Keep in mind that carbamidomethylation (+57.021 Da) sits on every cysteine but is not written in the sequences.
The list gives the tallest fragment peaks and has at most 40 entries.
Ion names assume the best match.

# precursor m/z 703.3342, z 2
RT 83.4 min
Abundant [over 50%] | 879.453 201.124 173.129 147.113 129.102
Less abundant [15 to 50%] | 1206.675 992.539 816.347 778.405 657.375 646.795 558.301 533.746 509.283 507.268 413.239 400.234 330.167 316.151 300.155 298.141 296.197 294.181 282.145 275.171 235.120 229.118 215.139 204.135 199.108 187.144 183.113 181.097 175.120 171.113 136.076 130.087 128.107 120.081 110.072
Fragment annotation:
| m/z | ion |
|---|---|
| 175.120 | y1 +R |
| 400.234 | y4 +PGA |
| 558.301 | y6 +SA |
| 657.375 | y7 +V |
Best hit: GMGGAM[Oxidation]DLVSAPGAR (85%)
Cleavages seen: 4 of 14; Protein's organism: Caenorhabditis elegans; Neutral mass: 1404.654 Da

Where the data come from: Organisms in this study: Caenorhabditis elegans and Homo sapiens. Protein cleavage by trypsin. The fragmentation method was HCD, and the measurements were made on Q Exactive HF.